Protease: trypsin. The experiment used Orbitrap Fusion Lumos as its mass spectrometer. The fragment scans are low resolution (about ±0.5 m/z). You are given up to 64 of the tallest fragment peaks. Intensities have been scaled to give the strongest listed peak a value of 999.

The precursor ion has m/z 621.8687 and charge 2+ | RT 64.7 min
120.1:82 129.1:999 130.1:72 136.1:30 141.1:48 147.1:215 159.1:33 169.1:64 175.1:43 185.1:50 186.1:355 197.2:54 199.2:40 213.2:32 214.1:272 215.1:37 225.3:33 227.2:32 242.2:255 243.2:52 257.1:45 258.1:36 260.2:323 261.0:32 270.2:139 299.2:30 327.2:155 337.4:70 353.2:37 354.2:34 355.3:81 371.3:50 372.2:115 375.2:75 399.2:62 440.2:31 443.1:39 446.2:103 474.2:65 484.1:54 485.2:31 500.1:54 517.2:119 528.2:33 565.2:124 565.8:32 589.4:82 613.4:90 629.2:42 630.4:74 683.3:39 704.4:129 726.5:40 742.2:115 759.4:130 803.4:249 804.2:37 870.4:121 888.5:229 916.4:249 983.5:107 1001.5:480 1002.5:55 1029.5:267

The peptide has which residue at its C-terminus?
K, that is, lysine.

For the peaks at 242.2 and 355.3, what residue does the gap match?
The observed gap, 113.1, agrees with the residue mass of leucine or isoleucine (L/I), 113.1.

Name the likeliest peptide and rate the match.
LKLEEIAADIK - 0.99

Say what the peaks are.
147.1 y1, 260.2 y2, 375.2 y3, 446.2 y4, 517.2 y5, 630.4 y6, 759.4 y7, 888.5 y8, 1001.5 y9, 565.2 y10^2+, 242.2 b2, 355.3 b3, 726.5 b6, 983.5 b9, 129.1 y1-H2O, 500.1 y5-NH3, 870.4 y8-H2O, 214.1 a2, 327.2 a3, 1002.5 y9 isotope

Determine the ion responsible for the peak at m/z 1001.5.
The ion y9 accounts for m/z 1001.5: the last 9 residues (LEEIAADIK), charge 1+.

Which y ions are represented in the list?
y1, y2, y3, y4, y5, y6, y7, y8, y9 and y10.

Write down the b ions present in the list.
b2, b3, b6 and b9.